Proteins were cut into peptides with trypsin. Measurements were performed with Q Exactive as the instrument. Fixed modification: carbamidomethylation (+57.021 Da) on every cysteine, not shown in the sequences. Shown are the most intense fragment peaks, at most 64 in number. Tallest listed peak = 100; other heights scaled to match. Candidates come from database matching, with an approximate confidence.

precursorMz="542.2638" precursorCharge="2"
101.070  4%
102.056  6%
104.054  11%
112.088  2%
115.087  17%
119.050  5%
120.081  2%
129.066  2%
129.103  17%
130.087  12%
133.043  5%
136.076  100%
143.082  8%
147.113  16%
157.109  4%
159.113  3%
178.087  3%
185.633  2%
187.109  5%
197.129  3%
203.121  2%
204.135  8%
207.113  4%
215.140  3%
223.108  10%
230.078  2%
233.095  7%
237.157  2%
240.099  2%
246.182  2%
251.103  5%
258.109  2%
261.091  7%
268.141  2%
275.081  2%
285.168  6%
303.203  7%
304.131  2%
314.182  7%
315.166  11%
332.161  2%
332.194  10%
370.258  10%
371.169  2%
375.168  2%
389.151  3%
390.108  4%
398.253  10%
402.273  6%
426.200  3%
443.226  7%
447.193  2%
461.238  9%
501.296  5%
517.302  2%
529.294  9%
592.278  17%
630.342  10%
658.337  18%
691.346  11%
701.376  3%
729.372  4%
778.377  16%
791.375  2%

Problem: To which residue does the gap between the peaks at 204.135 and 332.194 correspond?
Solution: The gap comes to 128.059. The residue that fits is glutamine (Q), residue mass 128.059.

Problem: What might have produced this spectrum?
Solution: AAYSVMEQGK, 99%

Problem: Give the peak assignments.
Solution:
101.070	Q immonium
102.056	E immonium
104.054	M immonium
115.087	a2
129.103	y1-H2O
130.087	y1-NH3
136.076	Y immonium
143.082	b2
147.113	y1
187.109	y2-NH3
204.135	y2
223.108	int(YS-CO)
233.095	int(ME-CO)
240.099	int(EQ-H2O)
251.103	int(YS)
258.109	int(EQ)
261.091	int(ME)
314.182	y3-H2O
315.166	y3-NH3
332.194	y3
375.168	b4-H2O
389.151	int(MEQ)
443.226	y4-H2O
447.193	int(SVME)
461.238	y4
592.278	y5
691.346	y6
778.377	y7
Another precursor seems to contribute: RQIMEATCNDVGVK/3 at m/z 540.94, with y2 246.182, b2 285.168, y3 303.203, b3 398.253, y4 402.273, y5 517.302, b4 529.294, b5 658.337, b6 729.372, y7 791.375